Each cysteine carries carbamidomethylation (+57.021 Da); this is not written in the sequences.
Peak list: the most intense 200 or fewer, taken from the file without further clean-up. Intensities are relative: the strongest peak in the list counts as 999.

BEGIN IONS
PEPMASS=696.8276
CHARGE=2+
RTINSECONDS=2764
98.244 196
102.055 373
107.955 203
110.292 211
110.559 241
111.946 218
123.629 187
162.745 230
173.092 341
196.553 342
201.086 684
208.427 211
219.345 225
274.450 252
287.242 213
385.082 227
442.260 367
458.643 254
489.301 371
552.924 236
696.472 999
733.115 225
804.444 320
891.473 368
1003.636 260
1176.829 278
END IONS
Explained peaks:
102.055,imm. E
173.092,a2
201.086,b2
489.301,y5
804.444,y8
891.473,y9
Best match: AEGDESSEVSAALK (highly likely)
Elemental formula: C56H93N15O26
Error: -0.7 ppm
Explained intensity: 31%
Backbone bonds with an ion: 4 of 13
Taxon: Sparus aurata
Precursor neutral mass: 1391.641 Da
Residues whose order the peaks leave open: A1-E2, G3-E5, S7-V9, S10-K14

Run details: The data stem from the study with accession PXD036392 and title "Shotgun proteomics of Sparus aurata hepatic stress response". The biological source of the sample is Sparus aurata. Proteins were cut into peptides with trypsin. Instrument = Q Exactive.